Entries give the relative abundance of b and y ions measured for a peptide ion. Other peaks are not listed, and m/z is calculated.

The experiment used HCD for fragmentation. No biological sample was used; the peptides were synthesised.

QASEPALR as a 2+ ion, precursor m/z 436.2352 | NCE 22
(175.119 4) "y1"|(200.103 10) "b2"|(228.650 16) "y4^2+"|(288.203 4) "y2"|(336.687 4) "y6^2+"|(359.240 5) "y3"|(416.178 2) "b4"|(456.293 100) "y4"|
(585.336 8) "y5"|(672.367 32) "y6"|(743.405 5) "y7"

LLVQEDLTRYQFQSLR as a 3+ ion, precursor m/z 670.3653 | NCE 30
(175.119 3) "y1"|(227.175 37) "b2"|(326.244 3) "b3"|(503.294 1) "y4"|(549.296 2) "y8^2+"|(599.820 6) "y9^2+"|(650.362 3) "y5"|(656.362 11) "y10^2+"|
(713.875 19) "y11^2+"|(778.397 46) "y12^2+"|(842.426 72) "y13^2+"|(891.960 100) "y14^2+"|(941.484 2) "y7"|(948.502 14) "y15^2+"

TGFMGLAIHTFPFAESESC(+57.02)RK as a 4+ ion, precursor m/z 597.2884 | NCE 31
(147.113 6) "y1"|(159.076 69) "b2"|(275.642 8) "y4^2+"|(303.214 2) "y2"|(306.145 71) "b3"|(340.163 2) "y5^2+"|(383.679 38) "y6^2+"|(437.185 1) "b4"|
(448.201 19) "y7^2+"|(463.245 8) "y3"|(483.719 18) "y8^2+"|(532.581 24) "y13^3+"|(550.277 39) "y4"|(557.253 6) "y9^2+"|(588.797 2) "b11^2+"|(593.954 18) "y15^3+"|
(605.780 64) "y10^2+"|(607.291 2) "b6"|(631.649 12) "y16^3+"|(650.656 100) "y17^3+"|(679.319 53) "y5"|(694.336 87) "y18^3+"|(729.838 43) "y12^2+"|(743.359 20) "y19^3+"|
(762.366 21) "y20^3+"|(766.351 68) "y6"|(798.367 97) "y13^2+"|(854.909 27) "y14^2+"|(890.428 33) "y15^2+"|(895.394 44) "y7"|(946.970 5) "y16^2+"|(966.431 42) "y8"|
(975.481 47) "y17^2+"|(1041.001 12) "y18^2+"|(1113.499 12) "y9"|(1176.587 2) "b11"|(1210.552 35) "y10"|(1357.620 10) "y11"|(1458.668 3) "y12"

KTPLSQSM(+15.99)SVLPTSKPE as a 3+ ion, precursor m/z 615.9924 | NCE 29
(148.060 9) "y1"|(187.108 1) "y3^2+"|(230.150 8) "b2"|(245.113 12) "y2"|(329.674 52) "y6^2+"|(373.208 5) "y3"|(386.216 9) "y7^2+"|(440.287 5) "b4"|
(445.226 3) "b8^2+"|(460.240 6) "y4"|(488.742 14) "b9^2+"|(527.319 15) "b5"|(538.276 4) "b10^2+"|(561.288 8) "y5"|(594.818 2) "b11^2+"|(655.377 3) "b6"|
(658.341 100) "y6"|(742.409 3) "b7"|(760.387 1) "y14^2+"|(771.425 20) "y7"|(808.914 2) "y15^2+"|(859.438 4) "y16^2+"|(889.445 6) "b8"|(957.525 3) "y9"|
(976.477 12) "b9"|(1075.545 18) "b10"|(1188.629 5) "b11"

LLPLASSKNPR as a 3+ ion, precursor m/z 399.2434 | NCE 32
(175.119 18) "y1"|(227.175 12) "b2"|(272.172 21) "y2"|(301.174 4) "y5^2+"|(344.690 16) "y6^2+"|(380.209 23) "y7^2+"|(386.215 18) "y3"|(436.751 27) "y8^2+"|
(485.277 37) "y9^2+"|(514.310 9) "y4"|(601.342 18) "y5"|(688.374 45) "y6"|(759.411 100) "y7"|(872.495 32) "y8"

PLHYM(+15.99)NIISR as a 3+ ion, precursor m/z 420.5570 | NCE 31
(175.119 18) "y1"|(211.144 2) "b2"|(256.137 4) "b4^2+"|(262.151 39) "y2"|(329.655 15) "b5^2+"|(348.203 20) "b3"|(375.235 100) "y3"|(386.676 12) "b6^2+"|
(443.218 2) "b7^2+"|(488.319 13) "y4"|(511.266 11) "b4"|(525.263 5) "y8^2+"|(581.805 2) "y9^2+"|(602.362 16) "y5"|(658.302 11) "b5"|(749.397 2) "y6"|
(772.345 22) "b6"|(885.429 2) "b7"|(912.461 3) "y7"

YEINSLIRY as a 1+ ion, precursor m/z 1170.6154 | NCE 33
(293.113 14) "b2"|(338.182 5) "y2"|(406.197 6) "b3"|(451.266 3) "y3"|(520.240 4) "b4"|(564.350 3) "y4"|(607.272 14) "b5"|(651.382 3) "y5"|
(720.356 6) "b6"|(765.425 2) "y6"|(833.440 3) "b7"|(878.509 35) "y7"|(989.541 19) "b8"|(1007.552 100) "y8"

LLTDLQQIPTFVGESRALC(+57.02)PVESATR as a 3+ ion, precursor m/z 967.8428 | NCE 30
(175.119 3) "y1"|(227.175 11) "b2"|(328.223 2) "b3"|(434.236 4) "y4"|(443.250 11) "b4"|(556.334 4) "b5"|(673.846 5) "y12^2+"|(684.393 4) "b6"|
(759.400 2) "y7"|(766.878 5) "y14^2+"|(812.451 6) "b7"|(816.412 3) "y15^2+"|(889.946 2) "y16^2+"|(919.430 1) "y8"|(925.535 3) "b8"|(940.470 2) "y17^2+"|
(988.997 100) "y18^2+"|(1045.539 26) "y19^2+"|(1103.551 1) "y10"|(1109.568 23) "y20^2+"|(1173.597 20) "y21^2+"|(1230.139 6) "y22^2+"|(1287.653 5) "y23^2+"|(1338.177 5) "y24^2+"

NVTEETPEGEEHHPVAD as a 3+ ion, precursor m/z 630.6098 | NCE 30
(134.045 22) "y1"|(205.082 13) "y2"|(214.119 84) "b2"|(315.166 13) "b3"|(401.203 49) "y4"|(495.717 3) "y9^2+"|(538.262 18) "y5"|(560.239 4) "y10^2+"|
(608.765 100) "y11^2+"|(659.289 44) "y12^2+"|(675.321 13) "y6"|(723.810 28) "y13^2+"|(788.332 24) "y14^2+"|(804.363 13) "y7"|(838.855 99) "y15^2+"|(933.406 4) "y8"|
(990.428 24) "y9"|(1119.470 7) "y10"|(1216.523 85) "y11"|(1317.571 15) "y12"|(1446.613 7) "y13"

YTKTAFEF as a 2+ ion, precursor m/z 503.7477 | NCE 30
(166.086 100) "y1"|(265.118 11) "b2"|(295.129 5) "y2"|(356.687 2) "b6^2+"|(393.213 2) "b3"|(421.208 3) "b7^2+"|(442.197 2) "y3"|(494.261 5) "b4"|
(565.298 8) "b5"|(712.366 18) "b6"|(742.377 23) "y6"|(841.409 16) "b7"|(843.425 15) "y7"

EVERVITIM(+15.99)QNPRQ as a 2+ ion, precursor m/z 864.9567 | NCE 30
(147.076 44) "y1"|(229.118 12) "b2"|(400.230 80) "y3"|(514.262 64) "b4"|(613.330 12) "b5"|(642.332 16) "y5"|(686.380 96) "y11^2+"|(726.414 36) "b6"|
(789.367 32) "y6"|(791.922 100) "b13^2+"|(800.435 68) "y13^2+"|(827.462 24) "b7"|(902.451 28) "y7"|(940.546 44) "b8"|(1003.499 40) "y8"|(1116.583 32) "y9"|
(1215.640 36) "b10"|(1329.683 40) "b11"

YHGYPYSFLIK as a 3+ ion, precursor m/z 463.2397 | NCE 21
(147.113 6) "y1"|(260.197 9) "y2"|(260.678 5) "y4^2+"|(301.130 5) "b2"|(304.194 7) "y5^2+"|(309.637 26) "b5^2+"|(358.151 4) "b3"|(373.281 13) "y3"|
(391.169 6) "b6^2+"|(434.252 11) "y7^2+"|(434.685 8) "b7^2+"|(508.219 1) "b8^2+"|(520.349 26) "y4"|(521.214 36) "b4"|(607.381 100) "y5"|(618.267 42) "b5"|
(770.445 15) "y6"|(781.330 10) "b6"|(867.497 1) "y7"|(868.362 3) "b7"|(1015.431 2) "b8"